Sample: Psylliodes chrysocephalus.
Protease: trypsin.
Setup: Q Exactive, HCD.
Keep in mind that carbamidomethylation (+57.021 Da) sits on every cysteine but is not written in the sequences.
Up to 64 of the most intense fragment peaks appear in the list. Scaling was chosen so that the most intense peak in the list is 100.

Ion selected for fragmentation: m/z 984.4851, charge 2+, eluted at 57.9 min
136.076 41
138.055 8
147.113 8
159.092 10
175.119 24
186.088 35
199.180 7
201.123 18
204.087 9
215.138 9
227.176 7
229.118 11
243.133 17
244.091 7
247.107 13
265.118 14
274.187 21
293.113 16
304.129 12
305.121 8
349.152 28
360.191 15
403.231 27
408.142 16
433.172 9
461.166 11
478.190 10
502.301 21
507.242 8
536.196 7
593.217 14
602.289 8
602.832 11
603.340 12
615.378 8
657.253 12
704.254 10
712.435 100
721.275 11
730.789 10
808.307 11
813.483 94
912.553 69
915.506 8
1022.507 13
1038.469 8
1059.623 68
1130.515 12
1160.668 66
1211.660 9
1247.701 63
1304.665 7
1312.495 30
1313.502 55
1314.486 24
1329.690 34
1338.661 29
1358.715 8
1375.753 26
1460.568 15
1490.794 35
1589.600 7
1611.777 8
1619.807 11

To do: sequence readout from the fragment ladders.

The precursor appears at m/z 984.4851 with charge 2+; its neutral mass is 1966.956 Da.

y ions: C-terminus first, starting mass water plus a proton (19.018):
y1 175.119: +156.101 = R
y2 274.187: +99.068 = V
y3 403.231: +129.044 = E
y4 502.301: +99.070 = V
y5 615.378: +113.077 = L/I
y6 712.435: +97.057 = P
y7 813.483: +101.048 = T
y8 912.553: +99.070 = V
y9 1059.623: +147.070 = F
y10 1160.668: +101.045 = T
y11 1247.701: +87.033 = S
y12 1375.753: +128.052 = Q
y13 1490.794: +115.041 = D
Subtract the last y ion from the whole peptide (MH+): 477.17 = a gap of unknown composition

b series read N-terminus first; origin at a proton (1.007):
b2 186.088: +185.081 = a gap that may be A + N, or G + Q (this step gives no order)
b3 349.152: +163.064 = Y
b4 478.190: +129.038 = E
b5 593.217: +115.027 = D
b6 721.275: +128.058 = Q
b7 808.307: +87.032 = S

Combined: (185.081 Da)YEDQSTFVTPLVEVR. These steps give only the mass of each gap. L = Leu or Ile.

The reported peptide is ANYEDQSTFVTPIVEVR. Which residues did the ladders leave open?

- AN: calculated 185.080, observed 185.081
Its calculated mass is 1966.964 Da, and the precursor gives 1966.956.

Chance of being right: 99%
Annotation:
136.08: imm Y
175.12: y1
186.09: b2
201.12: internal VT
229.12: internal VE
244.09: internal DQ
265.12: internal YE-CO
274.19: y2
293.11: internal YE
349.15: b3
403.23: y3
408.14: internal YED
461.17: b4-NH3
478.19: b4
502.30: y4
536.20: internal YEDQ
593.22: b5
615.38: y5
704.25: b6-NH3
712.44: y6
721.28: b6
808.31: b7
813.48: y7
912.55: y8
1059.62: y9
1160.67: y10
1247.70: y11
1358.72: y12-NH3
1375.75: y12
1490.79: y13
1619.81: y14